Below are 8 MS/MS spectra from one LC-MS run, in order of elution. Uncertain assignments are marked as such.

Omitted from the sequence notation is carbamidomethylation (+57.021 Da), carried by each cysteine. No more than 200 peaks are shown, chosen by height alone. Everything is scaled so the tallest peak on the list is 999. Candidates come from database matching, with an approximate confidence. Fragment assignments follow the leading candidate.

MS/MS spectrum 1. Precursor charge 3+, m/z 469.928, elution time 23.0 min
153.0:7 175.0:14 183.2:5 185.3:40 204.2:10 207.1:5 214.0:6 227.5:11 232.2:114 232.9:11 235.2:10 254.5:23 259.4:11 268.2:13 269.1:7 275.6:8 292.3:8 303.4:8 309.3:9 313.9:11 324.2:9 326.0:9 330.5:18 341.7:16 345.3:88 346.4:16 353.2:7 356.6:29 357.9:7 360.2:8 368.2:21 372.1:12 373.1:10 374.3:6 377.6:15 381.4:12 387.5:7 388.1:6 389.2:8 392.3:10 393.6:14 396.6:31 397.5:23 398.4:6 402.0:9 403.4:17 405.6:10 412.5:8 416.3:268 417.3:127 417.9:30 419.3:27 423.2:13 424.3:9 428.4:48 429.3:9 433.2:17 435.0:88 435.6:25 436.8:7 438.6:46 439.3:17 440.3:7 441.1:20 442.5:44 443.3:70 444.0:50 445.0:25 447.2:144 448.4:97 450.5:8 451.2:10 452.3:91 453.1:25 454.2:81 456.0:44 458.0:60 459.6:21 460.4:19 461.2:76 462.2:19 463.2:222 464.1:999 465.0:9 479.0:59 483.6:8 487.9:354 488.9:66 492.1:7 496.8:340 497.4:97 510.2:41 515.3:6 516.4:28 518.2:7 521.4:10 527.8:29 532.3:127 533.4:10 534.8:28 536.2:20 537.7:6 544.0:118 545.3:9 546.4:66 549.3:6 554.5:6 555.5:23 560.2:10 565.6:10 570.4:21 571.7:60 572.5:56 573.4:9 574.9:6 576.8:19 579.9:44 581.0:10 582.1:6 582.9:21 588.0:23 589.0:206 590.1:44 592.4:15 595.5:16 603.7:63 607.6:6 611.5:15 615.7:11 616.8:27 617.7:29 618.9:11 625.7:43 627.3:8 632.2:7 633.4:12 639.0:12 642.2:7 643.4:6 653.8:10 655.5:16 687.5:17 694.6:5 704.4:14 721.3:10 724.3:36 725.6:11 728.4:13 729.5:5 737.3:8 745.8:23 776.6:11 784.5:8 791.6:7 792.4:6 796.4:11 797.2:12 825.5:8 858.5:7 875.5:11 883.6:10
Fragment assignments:
y2 +GR 232.2
y3 +L 345.3
y4 +A 416.3
y9^2 428.4
b9^2 447.2
b10^2 +V 496.8
b11^2 +A 532.3
b12^2 +L 589.0
b10-H2O^2 487.9
y10-H2O^2 or y10-NH3^2 463.2
precursor-H2O^3 464.1
Proposed peptides:
- IHNTSPAATVALGR - secure
Theoretical neutral mass: 1406.7630 Da
Observed mass: 1406.762 Da
Order taken from the database: I1-S5, P6-T9, G13-R14

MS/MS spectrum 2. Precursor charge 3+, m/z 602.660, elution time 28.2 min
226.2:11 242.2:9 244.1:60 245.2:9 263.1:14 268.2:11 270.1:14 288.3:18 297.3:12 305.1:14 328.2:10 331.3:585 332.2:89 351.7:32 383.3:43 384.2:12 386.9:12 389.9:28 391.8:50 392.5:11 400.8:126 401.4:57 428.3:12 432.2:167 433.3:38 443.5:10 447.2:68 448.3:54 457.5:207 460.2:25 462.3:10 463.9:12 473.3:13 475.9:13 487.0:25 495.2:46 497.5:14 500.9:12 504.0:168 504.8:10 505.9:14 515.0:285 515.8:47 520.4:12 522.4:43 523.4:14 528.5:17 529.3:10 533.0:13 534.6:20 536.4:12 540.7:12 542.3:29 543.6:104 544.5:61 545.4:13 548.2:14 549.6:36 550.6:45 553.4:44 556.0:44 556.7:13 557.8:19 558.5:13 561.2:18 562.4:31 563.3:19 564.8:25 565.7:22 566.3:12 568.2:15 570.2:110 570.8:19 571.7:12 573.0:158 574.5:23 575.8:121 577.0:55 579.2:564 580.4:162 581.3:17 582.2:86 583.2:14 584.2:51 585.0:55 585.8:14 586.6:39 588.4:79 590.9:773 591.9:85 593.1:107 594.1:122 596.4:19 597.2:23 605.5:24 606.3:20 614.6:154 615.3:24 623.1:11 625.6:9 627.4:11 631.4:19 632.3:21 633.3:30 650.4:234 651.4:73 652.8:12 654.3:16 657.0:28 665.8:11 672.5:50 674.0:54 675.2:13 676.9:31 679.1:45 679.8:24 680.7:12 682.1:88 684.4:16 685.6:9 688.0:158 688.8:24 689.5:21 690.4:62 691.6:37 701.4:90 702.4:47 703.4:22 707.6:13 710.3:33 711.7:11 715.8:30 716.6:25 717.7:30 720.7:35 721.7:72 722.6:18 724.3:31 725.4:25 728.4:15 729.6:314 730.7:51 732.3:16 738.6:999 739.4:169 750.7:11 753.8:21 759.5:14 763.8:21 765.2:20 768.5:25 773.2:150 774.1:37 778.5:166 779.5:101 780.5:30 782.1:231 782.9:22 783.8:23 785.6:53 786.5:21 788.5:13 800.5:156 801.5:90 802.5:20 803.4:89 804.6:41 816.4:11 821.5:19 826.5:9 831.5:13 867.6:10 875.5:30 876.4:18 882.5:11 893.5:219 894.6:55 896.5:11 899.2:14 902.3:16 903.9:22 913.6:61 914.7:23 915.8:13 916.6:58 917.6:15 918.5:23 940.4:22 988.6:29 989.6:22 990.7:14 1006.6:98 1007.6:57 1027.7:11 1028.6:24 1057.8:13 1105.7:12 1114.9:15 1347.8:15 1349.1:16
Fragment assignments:
y2 +PK 244.1
y3 +S 331.3
y4 +T 432.2
y5 +F 579.2
y6 +A 650.4
y8 +GA 778.5
b4 460.2
b5 +Q 588.4
b6 +I 701.4
b7 +V 800.5
b7^2 400.8
b8 +I 913.6
b8^2 457.5
y6-H2O 632.3
y4+i 433.3
y6+i 651.4
b6+i 702.4
y8+i 779.5
b7+i 801.5
b8+i 914.7
Proposed peptides:
- KTETQIVINGAAFTSPK selected as M+1 - probable
Theoretical neutral mass: 1803.9731 Da
Observed mass: 1804.958 Da (M+1 peak)
Order taken from the database: K1-T4, G10-A11, P16-K17

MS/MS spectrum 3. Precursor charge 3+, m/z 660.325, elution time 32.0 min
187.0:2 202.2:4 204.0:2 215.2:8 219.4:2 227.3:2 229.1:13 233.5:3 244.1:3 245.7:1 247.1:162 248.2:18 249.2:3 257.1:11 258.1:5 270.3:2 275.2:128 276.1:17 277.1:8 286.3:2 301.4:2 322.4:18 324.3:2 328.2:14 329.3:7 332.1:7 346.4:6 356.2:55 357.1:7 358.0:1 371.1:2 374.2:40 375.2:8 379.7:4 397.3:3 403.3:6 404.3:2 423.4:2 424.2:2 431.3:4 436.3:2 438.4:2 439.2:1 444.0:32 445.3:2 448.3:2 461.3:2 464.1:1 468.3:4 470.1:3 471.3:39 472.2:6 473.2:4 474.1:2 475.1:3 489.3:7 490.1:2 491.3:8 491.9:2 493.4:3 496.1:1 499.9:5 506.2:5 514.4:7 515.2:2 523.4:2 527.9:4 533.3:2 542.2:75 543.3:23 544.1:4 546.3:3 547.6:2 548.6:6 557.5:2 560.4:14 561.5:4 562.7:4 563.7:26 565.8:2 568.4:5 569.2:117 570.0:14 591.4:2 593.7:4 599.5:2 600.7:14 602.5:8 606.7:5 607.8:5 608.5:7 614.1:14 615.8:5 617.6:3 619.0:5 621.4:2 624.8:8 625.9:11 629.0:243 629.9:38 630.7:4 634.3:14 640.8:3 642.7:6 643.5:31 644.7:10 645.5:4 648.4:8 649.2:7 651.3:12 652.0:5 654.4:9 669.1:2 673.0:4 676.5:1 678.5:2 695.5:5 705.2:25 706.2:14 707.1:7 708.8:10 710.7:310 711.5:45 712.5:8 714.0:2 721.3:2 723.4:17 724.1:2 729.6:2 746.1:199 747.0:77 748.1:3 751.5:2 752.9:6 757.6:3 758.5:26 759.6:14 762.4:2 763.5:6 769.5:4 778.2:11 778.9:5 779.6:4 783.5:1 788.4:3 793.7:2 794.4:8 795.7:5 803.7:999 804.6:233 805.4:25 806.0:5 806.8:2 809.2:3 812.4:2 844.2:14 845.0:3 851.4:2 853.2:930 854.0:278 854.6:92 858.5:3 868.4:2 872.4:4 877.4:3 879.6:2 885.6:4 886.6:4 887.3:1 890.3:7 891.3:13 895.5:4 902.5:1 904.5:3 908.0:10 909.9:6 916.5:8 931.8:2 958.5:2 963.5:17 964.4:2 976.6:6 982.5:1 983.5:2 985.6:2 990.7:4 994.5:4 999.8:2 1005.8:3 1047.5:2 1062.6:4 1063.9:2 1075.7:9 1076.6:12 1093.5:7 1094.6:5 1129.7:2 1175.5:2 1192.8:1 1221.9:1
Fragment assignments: no assignments
Proposed peptides: no peptide assigned
Observed mass: 1977.953 Da

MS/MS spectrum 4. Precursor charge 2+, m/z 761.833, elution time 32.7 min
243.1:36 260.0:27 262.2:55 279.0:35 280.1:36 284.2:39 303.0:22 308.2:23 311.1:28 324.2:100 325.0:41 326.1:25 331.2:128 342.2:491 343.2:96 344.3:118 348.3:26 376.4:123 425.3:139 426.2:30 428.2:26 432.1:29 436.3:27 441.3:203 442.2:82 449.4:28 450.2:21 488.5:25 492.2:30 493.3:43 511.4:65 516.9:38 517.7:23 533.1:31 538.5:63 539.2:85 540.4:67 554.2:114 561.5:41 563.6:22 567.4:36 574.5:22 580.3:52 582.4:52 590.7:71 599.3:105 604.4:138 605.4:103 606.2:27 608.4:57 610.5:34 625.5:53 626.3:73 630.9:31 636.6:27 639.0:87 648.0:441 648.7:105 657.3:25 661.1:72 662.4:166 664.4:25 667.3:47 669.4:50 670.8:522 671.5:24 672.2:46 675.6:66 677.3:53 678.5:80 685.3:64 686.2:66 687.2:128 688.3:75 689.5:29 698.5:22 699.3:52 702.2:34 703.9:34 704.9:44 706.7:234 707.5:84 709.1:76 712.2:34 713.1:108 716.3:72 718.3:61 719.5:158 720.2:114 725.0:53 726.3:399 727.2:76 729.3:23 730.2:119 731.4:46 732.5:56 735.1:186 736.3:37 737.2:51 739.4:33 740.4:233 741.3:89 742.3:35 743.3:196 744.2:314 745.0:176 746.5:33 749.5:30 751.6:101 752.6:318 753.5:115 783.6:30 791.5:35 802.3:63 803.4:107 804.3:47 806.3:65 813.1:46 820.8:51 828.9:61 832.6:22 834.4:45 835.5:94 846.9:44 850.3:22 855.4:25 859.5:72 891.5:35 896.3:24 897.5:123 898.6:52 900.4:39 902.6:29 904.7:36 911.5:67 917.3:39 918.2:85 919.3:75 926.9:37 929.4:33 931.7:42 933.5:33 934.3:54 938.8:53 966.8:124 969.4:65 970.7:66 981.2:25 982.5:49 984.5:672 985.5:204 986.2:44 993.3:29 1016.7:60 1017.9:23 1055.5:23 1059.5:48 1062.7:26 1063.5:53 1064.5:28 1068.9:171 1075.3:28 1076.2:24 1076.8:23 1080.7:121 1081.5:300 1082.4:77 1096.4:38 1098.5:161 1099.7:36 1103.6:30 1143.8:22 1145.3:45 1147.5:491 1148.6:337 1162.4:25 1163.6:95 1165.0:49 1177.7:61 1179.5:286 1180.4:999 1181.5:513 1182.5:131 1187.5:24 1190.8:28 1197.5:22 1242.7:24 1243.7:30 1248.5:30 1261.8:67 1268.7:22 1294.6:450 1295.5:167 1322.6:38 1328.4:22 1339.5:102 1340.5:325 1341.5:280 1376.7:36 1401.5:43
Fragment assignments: no assignments
Proposed peptides: unknown
Observed mass: 1521.651 Da

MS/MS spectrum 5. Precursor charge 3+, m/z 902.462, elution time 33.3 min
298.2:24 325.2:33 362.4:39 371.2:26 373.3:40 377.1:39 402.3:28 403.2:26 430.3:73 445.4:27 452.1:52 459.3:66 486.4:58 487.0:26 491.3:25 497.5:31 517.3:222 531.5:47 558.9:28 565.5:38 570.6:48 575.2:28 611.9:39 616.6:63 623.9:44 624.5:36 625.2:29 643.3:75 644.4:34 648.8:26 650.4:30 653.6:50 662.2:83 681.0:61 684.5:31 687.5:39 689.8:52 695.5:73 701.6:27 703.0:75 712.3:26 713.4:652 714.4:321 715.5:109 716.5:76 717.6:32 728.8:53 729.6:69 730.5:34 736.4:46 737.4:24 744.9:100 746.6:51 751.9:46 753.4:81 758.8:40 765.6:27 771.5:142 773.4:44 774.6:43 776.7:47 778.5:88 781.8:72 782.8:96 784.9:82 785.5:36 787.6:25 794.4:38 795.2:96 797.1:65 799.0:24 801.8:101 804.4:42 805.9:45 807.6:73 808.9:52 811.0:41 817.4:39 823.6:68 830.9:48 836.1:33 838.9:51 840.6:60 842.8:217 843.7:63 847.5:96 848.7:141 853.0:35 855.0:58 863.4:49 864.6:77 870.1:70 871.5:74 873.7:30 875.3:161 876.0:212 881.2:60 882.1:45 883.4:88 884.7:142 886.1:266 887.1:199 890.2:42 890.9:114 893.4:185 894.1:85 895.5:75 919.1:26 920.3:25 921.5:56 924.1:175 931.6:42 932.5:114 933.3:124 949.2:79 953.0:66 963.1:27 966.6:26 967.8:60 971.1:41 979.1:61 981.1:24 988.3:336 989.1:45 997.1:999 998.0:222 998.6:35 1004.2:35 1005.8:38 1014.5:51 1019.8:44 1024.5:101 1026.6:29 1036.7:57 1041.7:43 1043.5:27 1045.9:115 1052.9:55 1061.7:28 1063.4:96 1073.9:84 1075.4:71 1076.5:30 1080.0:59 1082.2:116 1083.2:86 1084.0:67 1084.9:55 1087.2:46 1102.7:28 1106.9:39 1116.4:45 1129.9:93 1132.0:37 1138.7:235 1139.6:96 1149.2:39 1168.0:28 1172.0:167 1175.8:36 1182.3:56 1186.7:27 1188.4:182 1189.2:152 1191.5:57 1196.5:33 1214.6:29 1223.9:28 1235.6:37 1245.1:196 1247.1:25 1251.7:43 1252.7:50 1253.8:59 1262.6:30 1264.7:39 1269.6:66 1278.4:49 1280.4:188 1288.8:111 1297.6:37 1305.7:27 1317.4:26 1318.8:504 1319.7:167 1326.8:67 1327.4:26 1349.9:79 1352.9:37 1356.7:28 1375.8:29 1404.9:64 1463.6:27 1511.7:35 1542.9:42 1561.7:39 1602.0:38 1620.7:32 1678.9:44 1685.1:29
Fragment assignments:
y4 430.3
y7 +PGE 713.4
y12 1214.6
b3 +M(ox)ND 377.1
b9 1043.5
b11 +YV 1305.7
b15^2 847.5
b17^2 +LG 932.5
b18^2 +E 997.1
b19^2 +P 1045.9
b20^2 +G 1073.9
b21^2 +E 1138.7
b22^2 +V 1188.4
b23^2 +L 1245.1
b24^2 +A 1280.4
b11-NH3 1288.8
b18-H2O^2 988.3
y7+i 714.4
Proposed peptides:
- M(ox)NDNKPLTLYVVSDSLGEPGEVLAK - secure
Theoretical neutral mass: 2704.3629 Da
Observed mass: 2704.364 Da
Order taken from the database: M1-D3, N4-L9, Y10-V11, V12-S13, D14-S15, L16-G17

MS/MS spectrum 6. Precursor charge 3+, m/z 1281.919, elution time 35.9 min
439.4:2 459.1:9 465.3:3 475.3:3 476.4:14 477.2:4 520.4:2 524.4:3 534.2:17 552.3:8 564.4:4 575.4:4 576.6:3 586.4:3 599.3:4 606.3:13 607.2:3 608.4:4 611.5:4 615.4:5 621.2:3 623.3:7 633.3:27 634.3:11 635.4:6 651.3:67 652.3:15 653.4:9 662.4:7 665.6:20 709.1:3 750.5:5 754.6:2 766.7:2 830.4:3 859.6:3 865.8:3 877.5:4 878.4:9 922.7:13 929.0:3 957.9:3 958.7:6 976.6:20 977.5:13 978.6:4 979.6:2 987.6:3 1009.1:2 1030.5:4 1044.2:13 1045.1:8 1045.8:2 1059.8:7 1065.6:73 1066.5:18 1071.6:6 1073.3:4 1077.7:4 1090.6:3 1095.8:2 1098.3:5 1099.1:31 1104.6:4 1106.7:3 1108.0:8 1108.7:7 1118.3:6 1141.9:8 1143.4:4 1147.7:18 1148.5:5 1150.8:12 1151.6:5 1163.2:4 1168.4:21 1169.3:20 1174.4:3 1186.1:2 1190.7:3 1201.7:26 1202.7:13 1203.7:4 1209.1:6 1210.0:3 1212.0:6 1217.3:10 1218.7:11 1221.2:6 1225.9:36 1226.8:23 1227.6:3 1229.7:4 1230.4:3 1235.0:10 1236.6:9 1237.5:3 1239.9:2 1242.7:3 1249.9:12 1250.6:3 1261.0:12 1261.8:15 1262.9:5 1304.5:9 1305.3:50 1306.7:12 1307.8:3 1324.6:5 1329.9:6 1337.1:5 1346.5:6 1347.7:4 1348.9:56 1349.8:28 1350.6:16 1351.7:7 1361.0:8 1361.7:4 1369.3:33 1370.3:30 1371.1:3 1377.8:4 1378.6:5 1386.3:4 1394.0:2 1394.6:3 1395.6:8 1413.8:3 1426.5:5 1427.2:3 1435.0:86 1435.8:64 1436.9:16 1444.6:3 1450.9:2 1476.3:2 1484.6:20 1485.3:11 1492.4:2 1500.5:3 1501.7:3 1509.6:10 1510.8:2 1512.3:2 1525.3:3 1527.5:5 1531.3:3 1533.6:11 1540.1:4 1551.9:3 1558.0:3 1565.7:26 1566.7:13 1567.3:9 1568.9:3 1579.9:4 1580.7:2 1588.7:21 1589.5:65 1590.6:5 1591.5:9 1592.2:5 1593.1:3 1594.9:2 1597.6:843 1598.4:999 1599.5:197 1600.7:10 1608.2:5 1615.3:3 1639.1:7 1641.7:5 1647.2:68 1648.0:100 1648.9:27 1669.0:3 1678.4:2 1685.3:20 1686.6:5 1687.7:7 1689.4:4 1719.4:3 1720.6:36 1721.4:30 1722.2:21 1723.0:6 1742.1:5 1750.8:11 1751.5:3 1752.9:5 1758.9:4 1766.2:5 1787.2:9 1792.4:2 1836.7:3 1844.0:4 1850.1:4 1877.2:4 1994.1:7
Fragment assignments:
y11 1201.7
y12^2 +K 665.6
y21^2 1168.4
y22^2 +D 1225.9
y25^2 +ESA 1369.3
y26^2 +M 1435.0
y27^2 +V 1484.6
y29^2 +PE 1597.6
y30^2 +V 1647.2
y31^2 +F 1720.6
b6 651.3
b9 +PEV 976.6
b6-H2O 633.3
b6-H2O+i 634.3
b6+i 652.3
b9+i 977.5
y11+i 1202.7
Proposed peptides:
- SGEMFVPEVMESADTM(ox)NEGMQVVKPLITDADMPTK - favoured
- SGEMFVPEVMESADTMNEGM(ox)QVVKPLITDADMPTK - outside chance
Observed mass: 3842.735 Da

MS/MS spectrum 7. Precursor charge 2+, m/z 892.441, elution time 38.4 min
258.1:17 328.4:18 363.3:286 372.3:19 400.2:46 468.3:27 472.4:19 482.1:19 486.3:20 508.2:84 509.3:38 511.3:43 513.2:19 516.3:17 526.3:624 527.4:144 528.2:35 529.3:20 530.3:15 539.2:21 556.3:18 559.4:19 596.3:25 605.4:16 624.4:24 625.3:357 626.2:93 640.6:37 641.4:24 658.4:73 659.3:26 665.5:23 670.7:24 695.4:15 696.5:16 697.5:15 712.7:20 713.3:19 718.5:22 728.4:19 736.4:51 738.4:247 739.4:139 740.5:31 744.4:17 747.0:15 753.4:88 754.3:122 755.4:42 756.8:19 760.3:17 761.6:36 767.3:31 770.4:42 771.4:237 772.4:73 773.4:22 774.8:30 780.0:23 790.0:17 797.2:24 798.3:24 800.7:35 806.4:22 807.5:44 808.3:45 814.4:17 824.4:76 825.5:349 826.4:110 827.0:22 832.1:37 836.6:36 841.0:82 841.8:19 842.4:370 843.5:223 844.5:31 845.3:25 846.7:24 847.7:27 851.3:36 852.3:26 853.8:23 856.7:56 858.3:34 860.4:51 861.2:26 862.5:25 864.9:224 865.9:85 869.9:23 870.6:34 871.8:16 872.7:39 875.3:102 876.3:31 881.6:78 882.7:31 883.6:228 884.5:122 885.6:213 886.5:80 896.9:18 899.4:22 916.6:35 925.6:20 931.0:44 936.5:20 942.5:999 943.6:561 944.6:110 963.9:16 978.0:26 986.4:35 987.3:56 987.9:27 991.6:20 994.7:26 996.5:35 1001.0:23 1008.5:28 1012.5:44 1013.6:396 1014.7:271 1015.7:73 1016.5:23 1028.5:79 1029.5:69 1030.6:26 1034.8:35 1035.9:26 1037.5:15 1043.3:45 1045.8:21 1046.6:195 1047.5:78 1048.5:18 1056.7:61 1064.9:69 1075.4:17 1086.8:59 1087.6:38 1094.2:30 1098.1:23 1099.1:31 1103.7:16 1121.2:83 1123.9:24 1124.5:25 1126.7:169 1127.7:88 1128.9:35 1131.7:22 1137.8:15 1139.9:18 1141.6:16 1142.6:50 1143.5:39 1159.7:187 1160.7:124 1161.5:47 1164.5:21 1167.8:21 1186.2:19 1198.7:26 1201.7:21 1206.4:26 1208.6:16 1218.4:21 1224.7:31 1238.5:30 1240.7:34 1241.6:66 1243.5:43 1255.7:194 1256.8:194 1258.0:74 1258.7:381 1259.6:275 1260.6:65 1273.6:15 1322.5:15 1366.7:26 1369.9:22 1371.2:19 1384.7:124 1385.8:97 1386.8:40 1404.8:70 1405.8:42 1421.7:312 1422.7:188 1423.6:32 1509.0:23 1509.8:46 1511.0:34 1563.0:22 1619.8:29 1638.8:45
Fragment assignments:
y3 +SEK 363.3
y4 +Y 526.3
y5 +V 625.3
y6 +L 738.4
y7 +F 885.6
y8 +G 942.5
y9 +A 1013.6
y10 +L 1126.7
y11 +E 1255.7
y12 +E 1384.7
b4 400.2
b5 +E 529.3
b6 +E 658.4
b7 +L 771.4
b8 +A 842.4
b9 +G 899.4
b10 +F 1046.6
b11 +L 1159.7
b12 +V 1258.7
b13 +Y 1421.7
y4-H2O 508.2
y12-H2O 1366.7
b5-H2O 511.3
b7-H2O 753.4
b7-NH3 754.3
b8-H2O 824.4
b8-NH3 825.5
b11-NH3 1142.6
b12-H2O 1240.7
b12-NH3 1241.6
b15-H2O 1619.8
precursor-H2O^2 883.6
y4+i 527.4
y5+i 626.2
b6+i 659.3
y6+i 739.4
b7-NH3+i 755.4
b7+i 772.4
b8-NH3+i 826.4
b8+i 843.5
y7+i 886.5
y8+i 943.6
y9+i 1014.7
b10+i 1047.5
y10+i 1127.7
b11-NH3+i 1143.5
b11+i 1160.7
b12+i 1259.6
y12+i 1385.8
b13+i 1422.7
Proposed peptides:
- GDNLEELAGFLVYSEK - secure
Theoretical neutral mass: 1782.8676 Da
Observed mass: 1782.867 Da
Order taken from the database: G1-L4, S14-K16

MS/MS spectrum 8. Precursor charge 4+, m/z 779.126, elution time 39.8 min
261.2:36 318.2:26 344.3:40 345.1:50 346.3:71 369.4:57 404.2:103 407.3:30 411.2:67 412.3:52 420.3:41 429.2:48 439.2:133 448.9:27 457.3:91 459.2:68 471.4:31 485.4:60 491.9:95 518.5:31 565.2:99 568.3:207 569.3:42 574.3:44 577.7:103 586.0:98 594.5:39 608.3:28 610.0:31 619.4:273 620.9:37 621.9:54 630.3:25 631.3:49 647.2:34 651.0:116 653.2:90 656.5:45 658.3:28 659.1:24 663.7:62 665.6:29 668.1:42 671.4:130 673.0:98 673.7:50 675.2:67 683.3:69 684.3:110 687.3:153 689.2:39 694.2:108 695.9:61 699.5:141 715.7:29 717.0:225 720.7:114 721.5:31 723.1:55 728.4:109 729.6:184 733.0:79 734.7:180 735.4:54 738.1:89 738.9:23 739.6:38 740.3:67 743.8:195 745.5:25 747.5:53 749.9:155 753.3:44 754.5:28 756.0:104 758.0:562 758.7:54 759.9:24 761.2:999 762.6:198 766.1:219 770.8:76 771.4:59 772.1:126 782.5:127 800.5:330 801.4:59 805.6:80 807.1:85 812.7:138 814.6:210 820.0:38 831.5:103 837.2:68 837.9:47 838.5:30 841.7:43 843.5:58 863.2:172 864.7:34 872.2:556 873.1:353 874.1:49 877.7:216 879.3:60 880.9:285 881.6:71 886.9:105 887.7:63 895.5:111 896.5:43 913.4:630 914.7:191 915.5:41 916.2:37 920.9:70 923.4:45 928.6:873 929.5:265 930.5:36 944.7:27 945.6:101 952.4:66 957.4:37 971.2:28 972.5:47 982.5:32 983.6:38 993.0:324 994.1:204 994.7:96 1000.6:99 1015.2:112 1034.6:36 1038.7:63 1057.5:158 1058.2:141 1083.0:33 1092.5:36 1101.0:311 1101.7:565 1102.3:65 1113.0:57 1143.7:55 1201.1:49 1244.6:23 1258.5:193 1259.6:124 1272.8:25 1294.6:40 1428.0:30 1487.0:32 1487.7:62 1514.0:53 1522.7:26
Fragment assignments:
y14^2 758.0
y15^2 +L 814.6
y16^2 +D 872.2
y17^2 +I 928.6
y17^3 619.4
y18^2 +E 993.0
y19^2 +E 1057.5
y20^2 +S 1101.0
y20^3 734.7
b8 913.4
b9 +S 1000.6
b11 +EE 1258.5
y6-H2O 684.3
b4-H2O 439.2
b5-H2O 568.3
b6-H2O 683.3
b8-H2O 895.5
b4 or b8^2 457.3
b14^2 or b7 800.5
b5-H2O+i 569.3
b8-H2O+i 896.5
b11+i 1259.6
Proposed peptides:
- ELDVEDVISEEIDLNTEAAVNISEHSSR - probable
Theoretical neutral mass: 3112.4684 Da
Observed mass: 3112.475 Da
Order taken from the database: E1-I8, N15-R28

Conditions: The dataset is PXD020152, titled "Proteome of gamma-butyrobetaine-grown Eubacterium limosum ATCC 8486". In terms of species, the sample is from Eubacterium limosum. Recorded for this sample: strain: ATCC 8486; genome: CP019962.1; material: cells; treatment: gamma-butyrobetaine as growth substrate; dose: 50 mM; medium: defined anaerobic low salt medium. Proteolysis: trypsin. MS used: Orbitrap Fusion. MS2 resolution: low (0.5 m/z tolerance).